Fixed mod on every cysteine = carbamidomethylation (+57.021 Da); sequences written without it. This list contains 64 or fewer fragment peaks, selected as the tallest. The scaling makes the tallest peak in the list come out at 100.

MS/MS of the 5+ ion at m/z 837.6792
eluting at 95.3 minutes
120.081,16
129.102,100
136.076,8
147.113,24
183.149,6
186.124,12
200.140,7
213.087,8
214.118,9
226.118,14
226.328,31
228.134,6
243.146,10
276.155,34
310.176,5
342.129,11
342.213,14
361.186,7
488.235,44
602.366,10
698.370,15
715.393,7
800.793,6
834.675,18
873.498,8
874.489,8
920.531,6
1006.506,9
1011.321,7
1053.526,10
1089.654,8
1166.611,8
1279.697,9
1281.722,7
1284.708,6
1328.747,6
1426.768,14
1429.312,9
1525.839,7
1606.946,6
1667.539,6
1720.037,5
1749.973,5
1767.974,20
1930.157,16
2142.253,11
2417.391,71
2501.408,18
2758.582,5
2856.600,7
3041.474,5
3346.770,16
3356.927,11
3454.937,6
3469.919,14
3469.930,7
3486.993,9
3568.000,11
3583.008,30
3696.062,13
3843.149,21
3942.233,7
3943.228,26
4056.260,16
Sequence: KNVFIIGATNRPDIIDPAILRPGRLDQLIYIPLPDEK (probable)
Mods: none
Elemental formula: C192H315N51O53
Calculated monoisotopic mass: 4183.3521 Da
Explained intensity: 67%
Source protein: Transitional endoplasmic reticulum ATPase (Vcp, P46462)
Residues: 615-651
Taxon: Rattus norvegicus
Order not shown by the fragments: G7-D13, I14-D16, P17-D26, Q27-I31, P32-L33, P34-D35
Assigned peaks: 120.081 immonium F, 129.102 y1-18, 136.076 immonium Y, 147.113 y1, 186.124 internal NV-28, 213.087 internal PD, 214.118 internal NV, 226.118 b2-17, 243.146 b2, 276.155 y2, 342.129 internal PDE, 342.213 b3, 361.186 internal NVF, 488.235 y4, 602.366 b5, 698.370 y6, 1281.722 y34^3+, 1328.747 y11, 1426.768 b13, 1749.973 b16-18, 1767.974 b16, 2417.391 y21, 2758.582 y24, 2856.600 b26, 3469.919 y31, 3486.993 b31, 3583.008 y32, 3696.062 y33, 3843.149 y34, 3942.233 y35, 3943.228 y35 M+1, 4056.260 y36

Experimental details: Organism(s): Rattus norvegicus. Conditions of this sample: strain: Brown Norway; material: visual cortex; treatment: orchiectomy. Proteins were subjected to digestion with trypsin. Instrument: Orbitrap Exploris 480.